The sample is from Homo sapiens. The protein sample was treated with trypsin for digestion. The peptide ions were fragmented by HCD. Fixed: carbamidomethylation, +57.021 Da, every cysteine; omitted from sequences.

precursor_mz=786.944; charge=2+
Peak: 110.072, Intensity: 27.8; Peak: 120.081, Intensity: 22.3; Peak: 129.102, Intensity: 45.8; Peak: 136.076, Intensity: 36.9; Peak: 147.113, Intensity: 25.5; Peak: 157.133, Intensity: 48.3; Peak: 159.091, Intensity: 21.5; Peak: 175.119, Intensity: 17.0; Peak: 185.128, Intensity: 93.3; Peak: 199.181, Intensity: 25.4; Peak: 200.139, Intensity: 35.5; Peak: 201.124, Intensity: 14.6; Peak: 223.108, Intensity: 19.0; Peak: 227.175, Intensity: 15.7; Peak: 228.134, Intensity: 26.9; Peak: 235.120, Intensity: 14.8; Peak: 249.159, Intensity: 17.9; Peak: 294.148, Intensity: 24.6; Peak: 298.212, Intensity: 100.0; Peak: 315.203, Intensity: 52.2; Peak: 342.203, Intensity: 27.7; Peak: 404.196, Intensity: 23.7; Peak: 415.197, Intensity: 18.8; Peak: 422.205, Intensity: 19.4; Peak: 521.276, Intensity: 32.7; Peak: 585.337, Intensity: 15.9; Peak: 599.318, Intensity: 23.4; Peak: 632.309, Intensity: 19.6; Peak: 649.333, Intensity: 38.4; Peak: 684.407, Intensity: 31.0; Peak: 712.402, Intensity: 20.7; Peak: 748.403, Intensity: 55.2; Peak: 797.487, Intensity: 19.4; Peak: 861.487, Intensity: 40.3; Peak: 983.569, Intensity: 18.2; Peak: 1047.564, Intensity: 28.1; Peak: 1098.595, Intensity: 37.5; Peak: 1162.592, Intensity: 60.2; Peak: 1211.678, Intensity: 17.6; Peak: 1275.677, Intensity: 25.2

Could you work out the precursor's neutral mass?
The value is 1571.873 Da, the product of (m/z − 1.00728) and 2.

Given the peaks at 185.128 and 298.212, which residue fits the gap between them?
The interval measures 113.084 and matches leucine or isoleucine (L/I), residue mass 113.084.

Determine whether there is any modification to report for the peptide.
Yes, it has oxidation on M12.

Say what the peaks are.
ion	m/z
y1	147.11
y2	294.15
y3	422.21
y4	521.28
y5	649.33
y6	748.40
y7	861.49
y8	1047.56
y9	1162.59
y10	1275.68
b2	185.13
b3	298.21
b6	712.40
y1-H2O	129.10
y3-H2O	404.20
y5-CH4SO	585.34
y5-NH3	632.31
y7-CH4SO	797.49
y8-CH4SO	983.57
y9-CH4SO	1098.60
y10-CH4SO	1211.68
a2	157.13
a6	684.41
IL-CO internal	199.18
VQ-CO internal	200.14
IL internal	227.18
VQ internal	228.13
LID internal	342.20
IDW internal	415.20
imm W	159.09

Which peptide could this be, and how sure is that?
AILIDWLVQVQM[Oxidation]K
Chance of being right: 99%

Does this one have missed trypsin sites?
No missed sites.

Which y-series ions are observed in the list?
y1, y2, y3, y4, y5, y6, y7, y8, y9 and y10.

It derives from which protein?
G2/mitotic-specific cyclin-B1 (CCNB1, P14635), residues 203 to 215.